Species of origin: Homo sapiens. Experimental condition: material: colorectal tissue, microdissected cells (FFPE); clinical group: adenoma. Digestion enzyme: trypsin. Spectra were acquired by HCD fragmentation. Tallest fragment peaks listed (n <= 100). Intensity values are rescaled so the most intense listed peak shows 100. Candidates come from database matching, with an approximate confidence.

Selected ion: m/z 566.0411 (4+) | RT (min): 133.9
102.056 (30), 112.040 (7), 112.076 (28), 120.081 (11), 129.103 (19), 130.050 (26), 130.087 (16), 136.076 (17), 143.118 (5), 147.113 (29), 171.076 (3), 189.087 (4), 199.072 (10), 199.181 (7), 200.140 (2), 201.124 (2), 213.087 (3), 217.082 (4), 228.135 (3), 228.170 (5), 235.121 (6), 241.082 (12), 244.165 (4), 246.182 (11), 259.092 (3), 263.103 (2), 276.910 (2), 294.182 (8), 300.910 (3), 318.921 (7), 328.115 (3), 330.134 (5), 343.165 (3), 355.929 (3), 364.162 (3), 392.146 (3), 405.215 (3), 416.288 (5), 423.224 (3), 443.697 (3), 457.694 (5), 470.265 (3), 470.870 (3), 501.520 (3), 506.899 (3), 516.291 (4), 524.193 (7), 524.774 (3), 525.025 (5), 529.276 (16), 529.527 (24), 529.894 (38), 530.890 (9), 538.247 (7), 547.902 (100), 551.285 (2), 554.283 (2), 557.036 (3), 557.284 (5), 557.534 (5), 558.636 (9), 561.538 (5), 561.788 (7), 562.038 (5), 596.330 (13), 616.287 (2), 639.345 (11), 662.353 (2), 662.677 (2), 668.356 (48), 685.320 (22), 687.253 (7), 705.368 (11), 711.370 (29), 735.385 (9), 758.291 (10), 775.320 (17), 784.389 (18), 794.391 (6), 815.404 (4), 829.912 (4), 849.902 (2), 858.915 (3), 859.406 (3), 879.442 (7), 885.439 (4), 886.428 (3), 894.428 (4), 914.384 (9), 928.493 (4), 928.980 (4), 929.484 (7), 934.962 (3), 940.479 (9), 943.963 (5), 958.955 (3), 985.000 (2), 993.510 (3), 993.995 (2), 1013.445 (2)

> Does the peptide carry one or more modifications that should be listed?
Yes. Mods: acetylation on the N-terminus and carbamidomethylation on C12.

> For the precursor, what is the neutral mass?
2260.135 Da, i.e. (m/z − 1.00728) × 4.

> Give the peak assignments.
a1 102.056; y1-H2O 129.103; b1 130.050; y1-NH3 130.087; y1 147.113; y2-H2O 228.170; b2-H2O 241.082; y2 246.182; b2 259.092; b3-H2O 328.115; y4 416.288; y17++++ 501.520; y9++ 516.291; y14+++ 558.636; precursor-H2O++++ 561.538; precursor-NH3++++ 561.788; precursor-NH3++++ iso1 562.038; y15+++ 596.330; y16+++ 639.345; y17+++ 668.356; y18+++ 711.370; b16++ 958.955; y17-NH3++ 993.510

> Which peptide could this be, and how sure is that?
(+42.01)-SESELGRKWDRC(+57.02)LADAVVK
Assignment confidence: confident
Alternatives: none in contention